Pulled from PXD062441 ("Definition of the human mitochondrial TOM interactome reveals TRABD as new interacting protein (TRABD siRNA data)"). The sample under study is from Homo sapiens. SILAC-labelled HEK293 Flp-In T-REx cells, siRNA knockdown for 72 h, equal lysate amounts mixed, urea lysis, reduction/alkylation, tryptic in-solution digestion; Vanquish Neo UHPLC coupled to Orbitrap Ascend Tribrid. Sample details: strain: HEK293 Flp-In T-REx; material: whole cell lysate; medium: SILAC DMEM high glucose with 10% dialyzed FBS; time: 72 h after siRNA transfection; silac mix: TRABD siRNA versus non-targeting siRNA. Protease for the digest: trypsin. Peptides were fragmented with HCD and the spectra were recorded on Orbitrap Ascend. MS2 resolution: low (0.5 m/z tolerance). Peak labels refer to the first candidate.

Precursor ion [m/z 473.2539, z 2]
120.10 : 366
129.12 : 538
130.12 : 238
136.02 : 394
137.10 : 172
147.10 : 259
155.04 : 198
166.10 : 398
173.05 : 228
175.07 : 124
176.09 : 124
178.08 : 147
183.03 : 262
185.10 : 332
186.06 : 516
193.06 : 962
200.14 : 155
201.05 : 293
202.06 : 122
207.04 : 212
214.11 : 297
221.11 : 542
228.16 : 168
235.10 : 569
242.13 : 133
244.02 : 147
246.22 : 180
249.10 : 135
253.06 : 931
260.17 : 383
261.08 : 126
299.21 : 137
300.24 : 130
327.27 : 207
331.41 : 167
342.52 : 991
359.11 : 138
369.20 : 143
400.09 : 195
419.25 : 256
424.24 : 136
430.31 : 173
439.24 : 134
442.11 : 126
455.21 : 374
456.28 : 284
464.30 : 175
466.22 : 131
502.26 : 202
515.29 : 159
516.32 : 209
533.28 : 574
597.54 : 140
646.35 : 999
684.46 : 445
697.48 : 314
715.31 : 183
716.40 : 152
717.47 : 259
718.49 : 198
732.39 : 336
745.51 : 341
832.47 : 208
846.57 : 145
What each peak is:
185.10  y(1)
419.25  y(3)
533.28  y(4)
646.35  y(5)
745.51  y(6)
201.05  b(2)
183.03  b(2)-H2O
173.05  a(2)
464.30  precursor-H2O++
136.02  imm Y
Sequence: EAVLNAYR(+10)
Posterior probability: 99%
Other possibilities: none
Modified residues: a heavy SILAC label on R8
Theoretical neutral mass: 944.4955 Da
Mass error: -2.4 ppm
Backbone bonds with an ion: 5 of 7
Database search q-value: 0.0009
Observed mass: 944.493 Da